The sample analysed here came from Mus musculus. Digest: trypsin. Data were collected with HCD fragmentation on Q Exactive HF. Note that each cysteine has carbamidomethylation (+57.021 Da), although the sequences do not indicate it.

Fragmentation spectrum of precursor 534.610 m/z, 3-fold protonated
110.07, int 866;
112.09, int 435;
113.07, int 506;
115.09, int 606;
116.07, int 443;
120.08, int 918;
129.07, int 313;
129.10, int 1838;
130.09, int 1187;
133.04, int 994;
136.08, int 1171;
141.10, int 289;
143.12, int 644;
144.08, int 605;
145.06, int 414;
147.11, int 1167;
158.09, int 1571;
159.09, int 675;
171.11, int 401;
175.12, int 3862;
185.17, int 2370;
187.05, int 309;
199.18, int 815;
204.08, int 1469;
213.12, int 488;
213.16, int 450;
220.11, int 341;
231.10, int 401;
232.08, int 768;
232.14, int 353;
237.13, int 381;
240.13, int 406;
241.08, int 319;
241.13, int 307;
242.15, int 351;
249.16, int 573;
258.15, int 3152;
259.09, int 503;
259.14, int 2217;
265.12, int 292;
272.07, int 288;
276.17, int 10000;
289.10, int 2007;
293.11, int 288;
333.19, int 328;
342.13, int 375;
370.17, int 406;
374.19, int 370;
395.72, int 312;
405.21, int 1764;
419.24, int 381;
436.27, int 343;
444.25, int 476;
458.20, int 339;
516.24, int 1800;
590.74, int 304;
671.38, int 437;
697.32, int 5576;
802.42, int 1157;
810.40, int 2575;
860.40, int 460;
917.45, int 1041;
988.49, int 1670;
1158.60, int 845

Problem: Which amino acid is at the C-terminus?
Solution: That is lysine (K).

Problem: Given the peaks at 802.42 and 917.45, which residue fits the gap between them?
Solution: The spacing of 115.03 matches aspartate (D), whose residue mass is 115.03.

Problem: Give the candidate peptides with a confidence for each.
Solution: {"LVCAGLADMARPAEK": "99%"}

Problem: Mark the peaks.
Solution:
mz,ion
112.09,imm. R-17
129.10,y1-18
130.09,y1-17
133.04,imm. C(cam)
147.11,y1
185.17,a2
213.16,b2
242.15,internal-AGL
258.15,y2-18
289.10,internal-CAG
444.25,y4
671.38,y6
802.42,y7
917.45,y8
988.49,y9

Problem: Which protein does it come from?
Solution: Mitochondrial pyruvate carrier 2 (Mpc2, Q9D023), residues 52 to 66.

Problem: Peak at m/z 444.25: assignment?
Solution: Assignment for m/z 444.25: y4, i.e. the last 4 residues (PAEK), charge 1+.